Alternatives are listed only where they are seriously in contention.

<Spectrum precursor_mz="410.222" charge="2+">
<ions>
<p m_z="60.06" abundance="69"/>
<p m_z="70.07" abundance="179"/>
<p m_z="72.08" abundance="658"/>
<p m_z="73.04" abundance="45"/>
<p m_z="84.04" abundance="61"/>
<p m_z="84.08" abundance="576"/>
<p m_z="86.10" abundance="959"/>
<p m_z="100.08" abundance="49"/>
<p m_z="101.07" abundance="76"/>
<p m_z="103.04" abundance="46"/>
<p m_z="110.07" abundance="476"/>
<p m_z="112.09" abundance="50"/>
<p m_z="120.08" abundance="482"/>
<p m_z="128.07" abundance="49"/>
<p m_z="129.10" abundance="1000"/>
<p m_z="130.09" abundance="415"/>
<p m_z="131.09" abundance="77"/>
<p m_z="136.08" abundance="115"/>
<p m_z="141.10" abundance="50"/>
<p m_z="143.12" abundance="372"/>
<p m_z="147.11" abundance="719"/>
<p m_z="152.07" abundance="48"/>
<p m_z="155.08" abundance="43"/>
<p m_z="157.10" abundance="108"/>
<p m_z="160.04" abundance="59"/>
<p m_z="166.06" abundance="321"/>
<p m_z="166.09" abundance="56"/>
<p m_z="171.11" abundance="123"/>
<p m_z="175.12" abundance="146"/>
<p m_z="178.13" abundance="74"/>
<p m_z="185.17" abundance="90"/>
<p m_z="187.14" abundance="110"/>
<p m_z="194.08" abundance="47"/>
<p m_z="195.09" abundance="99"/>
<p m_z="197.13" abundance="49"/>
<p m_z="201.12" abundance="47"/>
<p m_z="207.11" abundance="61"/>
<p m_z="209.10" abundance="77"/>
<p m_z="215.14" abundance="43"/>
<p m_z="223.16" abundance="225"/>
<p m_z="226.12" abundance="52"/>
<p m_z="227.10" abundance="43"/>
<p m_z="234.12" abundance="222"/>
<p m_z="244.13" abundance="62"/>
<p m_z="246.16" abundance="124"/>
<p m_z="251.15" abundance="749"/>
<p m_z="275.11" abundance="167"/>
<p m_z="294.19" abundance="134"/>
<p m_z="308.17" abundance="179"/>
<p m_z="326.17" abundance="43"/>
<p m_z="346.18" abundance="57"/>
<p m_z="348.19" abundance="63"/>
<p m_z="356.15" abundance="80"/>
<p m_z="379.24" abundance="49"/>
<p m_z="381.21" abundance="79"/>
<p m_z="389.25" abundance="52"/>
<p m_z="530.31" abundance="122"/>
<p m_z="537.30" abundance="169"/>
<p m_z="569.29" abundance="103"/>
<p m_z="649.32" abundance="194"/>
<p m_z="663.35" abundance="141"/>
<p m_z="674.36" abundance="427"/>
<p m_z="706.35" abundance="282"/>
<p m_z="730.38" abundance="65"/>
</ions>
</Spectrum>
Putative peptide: no peptide assigned

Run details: Organisms in this study: Chlamydomonas reinhardtii and Saccharomyces cerevisiae. Sample details: material: cell lysate; medium: full medium with 2% glucose; extract: GFP-Trap co-immunoprecipitation, on-bead tryptic digest. Digestion of the proteins employed trypsin. The mass spectrometer used for acquisition was Q Exactive HF. Multiply charged fragments may be listed at their singly charged m/z, since the data were charge-deconvoluted.